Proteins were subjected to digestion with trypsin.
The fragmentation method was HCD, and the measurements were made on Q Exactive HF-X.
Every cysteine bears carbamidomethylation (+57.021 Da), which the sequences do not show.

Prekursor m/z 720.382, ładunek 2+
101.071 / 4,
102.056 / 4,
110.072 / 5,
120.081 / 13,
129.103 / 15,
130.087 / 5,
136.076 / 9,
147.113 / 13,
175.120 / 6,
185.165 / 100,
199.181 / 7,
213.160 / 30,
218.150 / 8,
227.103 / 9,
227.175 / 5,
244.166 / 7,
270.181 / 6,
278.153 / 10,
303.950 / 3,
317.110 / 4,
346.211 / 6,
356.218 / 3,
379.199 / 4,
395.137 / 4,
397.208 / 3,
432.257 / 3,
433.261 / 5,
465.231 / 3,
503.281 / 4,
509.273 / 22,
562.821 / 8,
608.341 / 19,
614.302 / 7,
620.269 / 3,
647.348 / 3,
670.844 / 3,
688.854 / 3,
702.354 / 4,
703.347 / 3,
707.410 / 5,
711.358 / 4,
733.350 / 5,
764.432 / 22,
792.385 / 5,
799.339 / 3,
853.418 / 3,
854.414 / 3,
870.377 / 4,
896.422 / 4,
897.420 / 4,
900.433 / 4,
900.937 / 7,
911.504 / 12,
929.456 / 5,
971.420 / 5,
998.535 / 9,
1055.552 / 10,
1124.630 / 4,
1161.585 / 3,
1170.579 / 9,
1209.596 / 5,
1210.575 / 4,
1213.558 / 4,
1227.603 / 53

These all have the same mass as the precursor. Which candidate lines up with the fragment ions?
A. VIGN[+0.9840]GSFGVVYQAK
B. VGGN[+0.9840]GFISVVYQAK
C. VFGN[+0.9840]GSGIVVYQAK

Answer: A
Ion matches (b and y): 17 for A, 8 for B and 9 for C.

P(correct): 99%
Fragment matches: y1 147.113, y2 218.150, y3 346.211, y4 509.273, y5 608.341, y6 707.410, y7 764.432, y8 911.504, y9 998.535, y10 1055.552, y11 1170.579, y12 1227.603, y12(2+) 614.302, y13(2+) 670.844, b2 213.160, b3 270.181, b8 733.350, y1-H2O 129.103, y1-NH3 130.087, y12-H2O 1209.596, y12-NH3 1210.575, a2 185.165, int. GN[+0.9840]GS 317.110, immonium Q 101.071, immonium F 120.081, immonium Y 136.076